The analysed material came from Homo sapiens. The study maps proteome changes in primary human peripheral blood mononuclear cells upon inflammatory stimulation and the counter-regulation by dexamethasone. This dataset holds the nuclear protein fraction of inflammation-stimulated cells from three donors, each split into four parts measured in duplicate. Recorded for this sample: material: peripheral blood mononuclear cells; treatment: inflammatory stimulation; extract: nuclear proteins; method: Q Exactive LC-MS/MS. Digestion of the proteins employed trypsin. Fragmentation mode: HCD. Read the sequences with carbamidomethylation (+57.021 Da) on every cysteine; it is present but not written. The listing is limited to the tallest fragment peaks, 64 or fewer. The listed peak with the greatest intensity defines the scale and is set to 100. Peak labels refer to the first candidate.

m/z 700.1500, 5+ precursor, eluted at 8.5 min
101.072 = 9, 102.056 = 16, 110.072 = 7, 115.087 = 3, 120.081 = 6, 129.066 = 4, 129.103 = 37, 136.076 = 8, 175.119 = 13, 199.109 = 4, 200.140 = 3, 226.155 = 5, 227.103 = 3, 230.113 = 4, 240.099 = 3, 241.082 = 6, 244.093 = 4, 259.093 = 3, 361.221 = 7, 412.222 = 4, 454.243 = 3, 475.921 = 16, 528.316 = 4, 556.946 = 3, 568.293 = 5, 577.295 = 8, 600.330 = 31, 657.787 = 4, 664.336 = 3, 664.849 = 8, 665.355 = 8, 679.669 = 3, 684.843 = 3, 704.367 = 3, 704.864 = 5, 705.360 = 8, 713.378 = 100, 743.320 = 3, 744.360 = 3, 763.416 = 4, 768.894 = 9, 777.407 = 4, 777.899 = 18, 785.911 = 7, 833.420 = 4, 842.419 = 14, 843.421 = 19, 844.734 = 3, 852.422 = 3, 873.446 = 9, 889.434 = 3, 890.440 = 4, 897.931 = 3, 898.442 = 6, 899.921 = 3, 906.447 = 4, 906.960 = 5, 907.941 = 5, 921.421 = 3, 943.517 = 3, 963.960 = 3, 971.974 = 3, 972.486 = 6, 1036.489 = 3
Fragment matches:
* 175.119 = y1 +R
* 361.221 = y3 +SV
* 577.295 = y5 +SE
* 705.360 = y6 +Q
* 873.446 = y8 +PA
* 600.330 = y11++ +ARV
* 664.849 = y12++ +E
* 713.378 = y13++ +P
* 475.921 = y13+++
* 777.899 = y14++ +E
* 842.419 = y15++ +E
* 906.447 = y16++ +Q
* 963.960 = y17++ +N[Deamidated]
* 200.140 = b2 +KA
* 528.316 = b5 +TQV
* 943.517 = b9
* 785.911 = b15++
* 843.421 = b16++ +N[Deamidated]
* 971.974 = b18++ +QE
* 1036.489 = b19++ +E
* 704.367 = y13-H2O++
* 704.864 = y13-NH3++
* 768.894 = y14-H2O++
* 833.420 = y15-H2O++
* 897.931 = y16-NH3++
* 412.222 = b4-NH3
* 898.442 = b17-H2O++
* 199.109 = TP internal
* 226.155 = PK internal
* 227.103 = EP internal
* 230.113 = TQ internal
* 241.082 = EE-H2O internal
* 244.093 = N[Deamidated]Q internal
* 259.093 = EE internal
* 454.243 = PEAR internal
* 101.072 = Q immonium
* 102.056 = E immonium
* 665.355 = y12++ isotope
Sequence: KATQVGEKTPKDESAN[Deamidated]QEEPEARVPAQSESVR (prob. 90%)
Chemical formula: C144H238N44O57 | Monoisotopic mass: 3495.7077 Da | Precursor error: +1.7 ppm | Explained intensity: 73% | Protein match: Vasodilator-stimulated phosphoprotein (VASP, P50552) | Organism: Homo sapiens | Observed mass: 3495.714 Da